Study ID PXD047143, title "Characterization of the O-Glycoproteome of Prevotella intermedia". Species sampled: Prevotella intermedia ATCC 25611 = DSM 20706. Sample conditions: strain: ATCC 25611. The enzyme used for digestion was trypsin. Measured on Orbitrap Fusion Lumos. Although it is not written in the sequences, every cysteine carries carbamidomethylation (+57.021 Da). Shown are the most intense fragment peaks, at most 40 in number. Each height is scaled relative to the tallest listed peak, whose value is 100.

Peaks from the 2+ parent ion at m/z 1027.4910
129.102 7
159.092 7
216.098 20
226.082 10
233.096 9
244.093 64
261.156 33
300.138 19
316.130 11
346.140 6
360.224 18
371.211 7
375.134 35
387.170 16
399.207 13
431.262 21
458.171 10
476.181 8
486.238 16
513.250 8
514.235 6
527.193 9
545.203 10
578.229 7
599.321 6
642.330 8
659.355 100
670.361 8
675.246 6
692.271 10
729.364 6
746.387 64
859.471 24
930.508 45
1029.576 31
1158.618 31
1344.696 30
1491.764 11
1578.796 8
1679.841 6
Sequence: NEMTSFWEVALSPMAVNK 99%
PTMs: none | Formula: C91H140N22O28S2 | Precursor mass error: +1.2 ppm | Share of listed intensity explained: 93% | Cleavages seen: 14 of 17 | Precursor neutral mass: 2052.967 Da | Stretches of unproven order: N1-E2, P13-M14, N17-K18
Fragment annotation:
129.102 7 y1-H2O
159.092 7 Imm-W
216.098 20 a2
226.082 10 b2-H2O
233.096 9 int. MT
244.093 64 b2
261.156 33 y2
300.138 19 int. PMA
316.130 11 int. WE
346.140 6 ?
360.224 18 y3
371.211 7 ?
375.134 35 b3
387.170 16 int. SPMA
399.207 13 int. PMAV
431.262 21 y4
458.171 10 b4-H2O
476.181 8 b4
486.238 16 int. WEVA
513.250 8 int. PMAVN
514.235 6 ?
527.193 9 ?
545.203 10 b5-H2O
578.229 7 ?
599.321 6 ?
642.330 8 y6-NH3
659.355 100 y6
670.361 8 ?
675.246 6 ?
692.271 10 b6-H2O
729.364 6 y7-NH3
746.387 64 y7
859.471 24 y8
930.508 45 y9
1029.576 31 y10
1158.618 31 y11
1344.696 30 y12
1491.764 11 y13
1578.796 8 y14
1679.841 6 y15